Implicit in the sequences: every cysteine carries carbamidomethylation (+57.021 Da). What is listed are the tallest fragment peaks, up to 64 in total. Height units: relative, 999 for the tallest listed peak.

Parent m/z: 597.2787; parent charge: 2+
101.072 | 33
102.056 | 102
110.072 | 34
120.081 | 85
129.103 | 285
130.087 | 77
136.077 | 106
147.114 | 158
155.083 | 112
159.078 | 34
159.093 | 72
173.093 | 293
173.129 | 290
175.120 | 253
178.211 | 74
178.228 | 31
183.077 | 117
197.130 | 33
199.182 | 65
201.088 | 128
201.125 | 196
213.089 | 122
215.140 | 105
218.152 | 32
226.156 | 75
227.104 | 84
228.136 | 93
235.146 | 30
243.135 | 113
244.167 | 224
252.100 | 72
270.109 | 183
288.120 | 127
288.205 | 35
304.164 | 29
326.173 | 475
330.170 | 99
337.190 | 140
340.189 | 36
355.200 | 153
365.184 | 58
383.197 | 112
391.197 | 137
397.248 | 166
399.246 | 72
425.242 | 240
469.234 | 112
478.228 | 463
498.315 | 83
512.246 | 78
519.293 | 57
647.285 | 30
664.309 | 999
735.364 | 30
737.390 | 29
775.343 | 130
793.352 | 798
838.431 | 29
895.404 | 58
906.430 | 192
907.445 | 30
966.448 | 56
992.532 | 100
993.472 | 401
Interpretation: EASLEWSSER (prob. 0.99)
Modifications: none | Error: +5.7 ppm | Intensity explained: 59% | Measured neutral mass: 1192.543 Da | Specificity: one end was not made by the enzyme
What each peak is: 175.120 y1; 304.164 y2; 391.197 y3; 478.228 y4; 664.309 y5; 793.352 y6; 906.430 y7; 993.472 y8; 201.088 b2; 288.120 b3; 647.285 y5-NH3; 775.343 y6-H2O; 183.077 b2-H2O; 270.109 b3-H2O; 383.197 b4-H2O; 102.056 a1; 173.093 a2; 159.078 int AS; 173.129 int SL-CO; 201.125 int SL; 215.140 int LE-CO; 243.135 int LE; 330.170 int SLE; 159.093 immonium W; 907.445 y7 isotope

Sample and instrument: Recorded for this sample: run type: standard; material: synthetic tryptic peptide pool. Spectra from Orbitrap Fusion ETD, fragmentation method HCD. Source: synthetic peptides.